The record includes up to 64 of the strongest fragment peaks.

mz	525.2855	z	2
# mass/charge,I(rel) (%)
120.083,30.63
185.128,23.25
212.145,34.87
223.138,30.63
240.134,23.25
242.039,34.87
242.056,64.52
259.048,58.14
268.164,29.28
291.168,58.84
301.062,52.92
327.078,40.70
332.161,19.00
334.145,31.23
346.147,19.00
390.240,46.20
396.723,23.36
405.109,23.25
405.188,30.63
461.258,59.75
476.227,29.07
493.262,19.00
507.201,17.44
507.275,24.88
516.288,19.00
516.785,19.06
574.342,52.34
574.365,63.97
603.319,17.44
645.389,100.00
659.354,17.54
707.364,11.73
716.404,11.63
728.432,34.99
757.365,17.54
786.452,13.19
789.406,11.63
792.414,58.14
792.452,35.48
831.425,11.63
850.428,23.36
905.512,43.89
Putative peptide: GSIM(ox)ALAVGSK
Posterior probability: 99%
Other possibilities: n/a
Calculated monoisotopic mass: 1048.5587 Da
Precursor mass error: -2.1 ppm
Explained intensity: 37%
Bonds covered: 6 of 10
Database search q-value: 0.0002
Species: Mus musculus
Observed mass: 1048.556 Da
Peaks accounted for: 240.134 is b3-H2O | 291.168 is y3 | 390.240 is y4 | 396.723 is y8^2+ | 405.188 is b4 | 476.227 is b5 | 516.288 is parent-H2O^2+ | 516.785 is parent-NH3^2+ | 574.365 is y6 | 645.389 is y7 | 792.414 is y8 | 905.512 is y9

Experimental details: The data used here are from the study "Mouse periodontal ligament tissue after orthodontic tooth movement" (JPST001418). The sample derives from Mus musculus. Sample details: strain: C57BL/6J; material: periodontal ligament, mesial side (compression); treatment: orthodontic tooth movement (Ni-Ti coil spring, 25 gf); time: 14 days. The peptides result from digestion with trypsin. Spectra were acquired on TripleTOF 5600.